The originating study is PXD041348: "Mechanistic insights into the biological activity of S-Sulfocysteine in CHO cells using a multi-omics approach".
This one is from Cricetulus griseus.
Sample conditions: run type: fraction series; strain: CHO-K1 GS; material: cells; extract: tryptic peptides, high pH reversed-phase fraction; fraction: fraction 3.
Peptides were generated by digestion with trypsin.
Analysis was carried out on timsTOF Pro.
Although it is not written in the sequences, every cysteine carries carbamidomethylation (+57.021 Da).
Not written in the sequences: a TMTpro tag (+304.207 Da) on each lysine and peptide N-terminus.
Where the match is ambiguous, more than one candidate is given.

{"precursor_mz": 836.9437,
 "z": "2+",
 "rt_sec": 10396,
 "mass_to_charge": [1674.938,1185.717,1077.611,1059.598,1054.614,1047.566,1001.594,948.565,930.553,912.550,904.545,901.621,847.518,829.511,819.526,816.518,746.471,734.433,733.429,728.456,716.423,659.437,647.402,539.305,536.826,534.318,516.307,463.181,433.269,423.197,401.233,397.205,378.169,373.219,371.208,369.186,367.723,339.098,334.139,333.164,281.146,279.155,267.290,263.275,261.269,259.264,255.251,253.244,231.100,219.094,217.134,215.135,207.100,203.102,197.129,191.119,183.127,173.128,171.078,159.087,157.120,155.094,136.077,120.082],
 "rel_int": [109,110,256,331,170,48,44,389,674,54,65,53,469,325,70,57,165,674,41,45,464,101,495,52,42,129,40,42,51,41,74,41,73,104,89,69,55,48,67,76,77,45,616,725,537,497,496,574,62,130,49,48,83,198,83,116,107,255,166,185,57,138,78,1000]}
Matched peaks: 378.169 = y3, 433.269 = b2, 534.318 = b3, 647.402 = b4, 734.433 = b5, 847.518 = b6, 948.565 = b7, 1077.611 = b8, 516.307 = b3-H2O, 716.423 = b5-H2O, 829.511 = b6-H2O, 930.553 = b7-H2O, 1059.598 = b8-H2O, 819.526 = a6, 334.139 = internal FAD, 463.181 = internal EFAD, 120.082 = imm. F
Call: AGTLSITEFADML
Estimated confidence: firm
Calculated mass: 1671.8714 Da
Precursor error: +0.9 ppm
Intensity explained: 44%
Backbone bonds with an ion: 8 of 12
Precursor neutral mass: 1671.873 Da